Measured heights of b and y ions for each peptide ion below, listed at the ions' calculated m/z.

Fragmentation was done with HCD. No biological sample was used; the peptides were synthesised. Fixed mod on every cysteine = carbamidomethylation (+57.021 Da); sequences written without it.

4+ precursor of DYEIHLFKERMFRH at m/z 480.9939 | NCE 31
156.077 26 y1
279.098 12 b2
373.698 5 y5²⁺
384.203 1 y8³⁺
408.140 2 b3
421.897 29 y9³⁺
438.219 6 y6²⁺
467.584 100 y10³⁺
502.266 12 y7²⁺
505.278 48 y11³⁺
548.293 71 y12³⁺
575.801 41 y8²⁺
589.300 1 b13³⁺
590.287 4 y4
602.647 21 y13³⁺
632.343 76 y9²⁺
700.872 32 y10²⁺
757.414 5 y11²⁺

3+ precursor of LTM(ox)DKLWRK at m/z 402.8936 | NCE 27
147.113 3 y1
215.139 5 b2
301.692 2 y4²⁺
303.214 2 y2
365.740 6 y5²⁺
423.253 4 y6²⁺
489.293 10 y3
496.771 30 y7²⁺
530.784 2 b8²⁺
547.295 100 y8²⁺
602.377 9 y4
605.296 2 b5
730.472 4 y5
845.499 5 y6

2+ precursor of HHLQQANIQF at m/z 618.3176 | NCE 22
166.086 20 y1
275.125 7 b2
294.145 50 y2
358.185 7 b6²⁺
388.209 6 b3
407.229 8 y3
415.207 79 b7²⁺
471.749 73 b8²⁺
516.268 10 b4
521.272 6 y4
535.778 85 b9²⁺
644.326 14 b5
715.363 24 b6
829.406 49 b7
848.426 3 y7
942.490 100 b8
1070.549 9 b9